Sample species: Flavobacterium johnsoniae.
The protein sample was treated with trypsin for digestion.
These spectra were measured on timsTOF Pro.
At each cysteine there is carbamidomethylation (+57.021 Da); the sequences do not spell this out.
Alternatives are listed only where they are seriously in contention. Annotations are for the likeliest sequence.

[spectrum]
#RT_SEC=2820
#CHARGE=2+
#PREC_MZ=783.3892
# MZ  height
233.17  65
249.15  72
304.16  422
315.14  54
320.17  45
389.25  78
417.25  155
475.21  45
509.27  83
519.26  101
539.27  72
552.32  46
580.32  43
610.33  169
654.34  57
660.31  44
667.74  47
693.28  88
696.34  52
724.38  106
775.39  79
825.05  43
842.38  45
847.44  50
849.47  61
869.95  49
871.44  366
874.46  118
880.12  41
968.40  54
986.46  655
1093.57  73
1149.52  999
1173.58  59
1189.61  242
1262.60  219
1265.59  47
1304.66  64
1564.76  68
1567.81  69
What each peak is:
509.27  y4
610.33  y5 +T
871.44  y7 +FN
986.46  y8 +D
1149.52  y9 +Y
1262.60  y10 +I
304.16  b3 +GVF
417.25  b4 +I
580.32  b5 +Y
696.34  y11-H2O++
Candidate: GVFIYDFNTNTFK
Confidence in the match: very high, 99%
PTMs: none
Explained intensity: 60%
Bond coverage: 6 of 12
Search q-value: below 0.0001
From protein: Regulatory protein, luxR family (SAMN05444388_10449, A0A1M5M6G2)
Protein positions: 265-277
Species: Flavobacterium johnsoniae
Observed mass: 1564.764 Da
Order not shown by the fragments: G1-F3, F7-N8, N10-K13